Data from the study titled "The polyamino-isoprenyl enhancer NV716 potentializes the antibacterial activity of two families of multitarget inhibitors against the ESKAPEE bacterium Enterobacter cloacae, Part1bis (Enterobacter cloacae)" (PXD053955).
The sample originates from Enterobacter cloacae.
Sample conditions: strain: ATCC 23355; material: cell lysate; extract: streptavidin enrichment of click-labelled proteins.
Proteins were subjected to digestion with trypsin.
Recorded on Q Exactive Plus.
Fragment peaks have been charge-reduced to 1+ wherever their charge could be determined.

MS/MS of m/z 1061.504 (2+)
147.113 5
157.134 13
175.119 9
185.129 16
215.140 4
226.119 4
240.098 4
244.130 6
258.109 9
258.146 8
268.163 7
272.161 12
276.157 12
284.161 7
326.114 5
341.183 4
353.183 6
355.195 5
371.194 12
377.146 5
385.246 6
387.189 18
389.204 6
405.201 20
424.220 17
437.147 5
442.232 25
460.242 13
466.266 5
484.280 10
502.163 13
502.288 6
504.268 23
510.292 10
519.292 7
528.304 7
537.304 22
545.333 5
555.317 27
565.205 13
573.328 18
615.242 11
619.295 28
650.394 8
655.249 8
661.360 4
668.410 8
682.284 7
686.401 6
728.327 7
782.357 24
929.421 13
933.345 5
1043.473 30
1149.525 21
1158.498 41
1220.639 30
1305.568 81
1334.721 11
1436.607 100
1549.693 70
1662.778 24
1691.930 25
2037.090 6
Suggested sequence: ALSSTLLMFDNFYDVEEK (near certain, 99%)
Modified residues: none; Formula: C96H144N20O32S; Calculated monoisotopic mass: 2120.9976 Da; Cleavages seen: 15 of 17; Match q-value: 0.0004; Stretches of unproven order: A1-L2, S4-T5
Identified fragments: y1 = 147.113 | y2 = 276.157 | y3 = 405.201 | y4 = 504.268 | y5 = 619.295 | y6 = 782.357 | y7 = 929.421 | y8 = 1043.473 | y9 = 1158.498 | y10 = 1305.568 | y11 = 1436.607 | y12 = 1549.693 | y13 = 1662.778 | b2 = 185.129 | b3 = 272.161 | b5 = 460.242 | b6 = 573.328 | y2-H2O = 258.146 | y3-H2O = 387.189 | b4-H2O = 341.183 | b5-H2O = 442.232 | b6-H2O = 555.317 | a2 = 157.134 | a6 = 545.333 | internal TL = 215.140 | internal FDN = 377.146 | internal LSST = 389.204